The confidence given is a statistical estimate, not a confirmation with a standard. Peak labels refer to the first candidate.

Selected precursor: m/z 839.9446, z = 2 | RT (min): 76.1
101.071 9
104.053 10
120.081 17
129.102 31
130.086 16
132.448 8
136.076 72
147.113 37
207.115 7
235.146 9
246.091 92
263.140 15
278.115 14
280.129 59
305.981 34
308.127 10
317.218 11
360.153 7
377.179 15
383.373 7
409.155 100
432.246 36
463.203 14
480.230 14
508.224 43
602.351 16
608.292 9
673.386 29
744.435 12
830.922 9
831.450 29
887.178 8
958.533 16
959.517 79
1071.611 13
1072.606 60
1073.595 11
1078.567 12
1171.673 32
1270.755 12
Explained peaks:
ion	m/z
y1	147.11
y3	317.22
y4	432.25
y6	602.35
y7	673.39
y8	744.44
y9	831.45
y11	959.52
y12	1072.61
y13	1171.67
y14	1270.76
b2	246.09
b3	409.16
b4	508.22
y1-H2O	129.10
y1-NH3	130.09
a4	480.23
internal-YV-CO	235.15
internal-YV	263.14
internal-NY	278.12
internal-NYV	377.18
Imm-M	104.05
Imm-Y	136.08
Sequence: MNYVVLGASAAGIN(deam)AVK
Confidence: confident, 98%
Modified residues: deamidation on N14
Molecular formula: C74H123N19O23S
Calculated monoisotopic mass: 1677.8760 Da
Intensity explained: 76%
Bond coverage: 12 of 16
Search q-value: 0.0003
Organism: Clostridioides difficile
Precursor neutral mass: 1677.875 Da
Residues the ladder does not order: M1-N2, G7-A8, G12-I13, A15-V16

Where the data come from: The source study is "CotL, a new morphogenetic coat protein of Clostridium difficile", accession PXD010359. Source organism: Clostridioides difficile 630. Recorded for this sample: strain: 630; material: spores; extract: total spore proteins, urea 8 M. Digestion was done with trypsin. Acquisition details: instrument Q Exactive HF, fragmentation HCD.